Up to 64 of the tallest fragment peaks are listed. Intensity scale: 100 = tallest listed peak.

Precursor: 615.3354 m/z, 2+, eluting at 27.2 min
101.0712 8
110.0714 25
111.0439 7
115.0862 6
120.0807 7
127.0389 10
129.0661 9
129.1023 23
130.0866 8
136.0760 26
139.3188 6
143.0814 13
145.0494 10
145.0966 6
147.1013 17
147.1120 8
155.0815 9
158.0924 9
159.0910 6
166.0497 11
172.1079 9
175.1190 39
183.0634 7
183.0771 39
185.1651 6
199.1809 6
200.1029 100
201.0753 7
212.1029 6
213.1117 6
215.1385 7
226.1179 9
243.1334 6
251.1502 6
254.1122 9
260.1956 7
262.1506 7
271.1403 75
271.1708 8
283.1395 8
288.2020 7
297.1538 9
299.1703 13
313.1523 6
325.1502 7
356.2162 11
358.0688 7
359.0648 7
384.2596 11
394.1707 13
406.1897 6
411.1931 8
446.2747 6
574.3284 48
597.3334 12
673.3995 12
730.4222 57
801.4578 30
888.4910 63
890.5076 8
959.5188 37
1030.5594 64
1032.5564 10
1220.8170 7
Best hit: AQAASAGVGAALSR (prob. 0.99)
PTMs: none
Chemical formula: C50H88N18O18
Precursor error: +3.1 ppm
Explained intensity: 63%
Backbone bonds with an ion: 10 of 13
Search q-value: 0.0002
Protein match: Uncharacterized protein (CHLRE_17g718750v5, A0A2K3CQ70)
Residues: 88-101
Precursor neutral mass: 1228.656 Da
Stretches of unproven order: A1-Q2, G9-A10, A11-L12
Ion assignments: 175.12 y1 | 262.15 y2 | 446.27 y4 | 574.33 y6 | 673.40 y7 | 730.42 y8 | 801.46 y9 | 888.49 y10 | 959.52 y11 | 1030.56 y12 | 200.10 b2 | 271.14 b3 | 158.09 y1-NH3 | 183.08 b2-NH3 | 254.11 b3-NH3 | 325.15 b4-NH3 | 172.11 a2 | 115.09 int. AA-CO | 129.07 int. AG | 143.08 int. AA | 299.17 int. VGAA | 101.07 immonium Q

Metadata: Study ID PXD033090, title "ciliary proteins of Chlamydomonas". Species: Chlamydomonas reinhardtii. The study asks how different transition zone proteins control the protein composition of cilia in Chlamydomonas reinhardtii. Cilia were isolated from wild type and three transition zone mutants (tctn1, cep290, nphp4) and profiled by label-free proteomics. Sample details: strain: 21gr (CC-1690, mt+); genotype: wild type; material: cilia. Digestion of the proteins employed trypsin. Mass spectrometer Q Exactive HF, fragmentation HCD.